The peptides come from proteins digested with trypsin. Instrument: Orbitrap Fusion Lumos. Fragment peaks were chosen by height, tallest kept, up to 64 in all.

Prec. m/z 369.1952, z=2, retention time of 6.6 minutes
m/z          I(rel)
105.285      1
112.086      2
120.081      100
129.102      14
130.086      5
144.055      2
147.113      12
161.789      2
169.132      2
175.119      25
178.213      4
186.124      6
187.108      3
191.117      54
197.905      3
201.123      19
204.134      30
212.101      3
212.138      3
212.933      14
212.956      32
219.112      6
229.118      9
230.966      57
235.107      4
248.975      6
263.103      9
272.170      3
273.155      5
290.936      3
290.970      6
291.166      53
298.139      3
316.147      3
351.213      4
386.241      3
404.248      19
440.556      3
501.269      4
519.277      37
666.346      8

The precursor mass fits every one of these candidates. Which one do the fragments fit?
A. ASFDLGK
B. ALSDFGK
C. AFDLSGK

Candidate C. How many b and y ions does each candidate match? 3 for A, 3 for B and 7 for C.

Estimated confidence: 99%
Fragment annotation: {"147.113": "y1", "204.134": "y2", "291.166": "y3", "404.248": "y4", "519.277": "y5", "666.346": "y6", "219.112": "b2", "129.102": "y1-H2O", "130.086": "y1-NH3", "186.124": "y2-H2O", "187.108": "y2-NH3", "273.155": "y3-H2O", "386.241": "y4-H2O", "501.269": "y5-H2O", "191.117": "a2", "201.123": "int(LS)", "229.118": "int(DL)", "235.107": "int(FD-CO)", "263.103": "int(FD)", "298.139": "int(DLS-H2O)", "316.147": "int(DLS)", "120.081": "F immonium"}